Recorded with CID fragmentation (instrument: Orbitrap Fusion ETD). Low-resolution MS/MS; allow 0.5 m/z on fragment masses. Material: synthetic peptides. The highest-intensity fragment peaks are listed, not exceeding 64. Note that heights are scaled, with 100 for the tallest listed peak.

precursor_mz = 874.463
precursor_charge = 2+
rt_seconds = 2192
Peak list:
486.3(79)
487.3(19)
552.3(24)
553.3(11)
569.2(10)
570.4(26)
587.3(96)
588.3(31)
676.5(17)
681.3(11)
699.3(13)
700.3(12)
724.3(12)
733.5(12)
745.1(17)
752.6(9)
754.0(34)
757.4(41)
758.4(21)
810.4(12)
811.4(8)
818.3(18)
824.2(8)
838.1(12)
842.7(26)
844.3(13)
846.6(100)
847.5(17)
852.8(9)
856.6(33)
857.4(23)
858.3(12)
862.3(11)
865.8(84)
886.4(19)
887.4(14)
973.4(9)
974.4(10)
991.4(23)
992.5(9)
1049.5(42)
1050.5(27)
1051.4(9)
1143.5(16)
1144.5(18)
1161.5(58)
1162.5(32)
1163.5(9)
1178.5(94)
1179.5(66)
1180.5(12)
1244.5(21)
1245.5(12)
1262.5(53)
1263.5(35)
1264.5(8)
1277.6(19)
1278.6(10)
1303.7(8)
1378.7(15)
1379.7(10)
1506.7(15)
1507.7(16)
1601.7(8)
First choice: LQQTVEYEGITPELK (near certain)
Modified residues: none | Chemical formula: C78H126N18O27 | Theoretical neutral mass: 1746.9040 Da | Share of listed intensity explained: 71% | Bond coverage: 10 of 14 | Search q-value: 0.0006
Labelled peaks: 486.3 = y4+; 487.3 = y4+ M+1; 552.3 = b5-H2O+; 570.4 = b5+; 587.3 = y5+; 588.3 = y5+ M+1; 681.3 = b6-H2O+; 699.3 = b6+; 754.0 = y13++; 757.4 = y7+; 758.4 = y7+ M+1; 844.3 = b7-H2O+; 862.3 = b7+; 865.8 = precursor-H2O++; 886.4 = y8+; 973.4 = b8-H2O+; 974.4 = b8-NH3+; 991.4 = b8+; 992.5 = b8+ M+1; 1049.5 = y9+; 1050.5 = y9+ M+1; 1143.5 = b10-H2O+; 1144.5 = b10-NH3+; 1161.5 = b10+; 1162.5 = b10+ M+1; 1178.5 = y10+; 1179.5 = y10+ M+1; 1244.5 = b11-H2O+; 1262.5 = b11+; 1263.5 = b11+ M+1; 1277.6 = y11+; 1278.6 = y11+ M+1; 1378.7 = y12+; 1379.7 = y12+ M+1; 1506.7 = y13+; 1507.7 = y13+ M+1; 1601.7 = b14+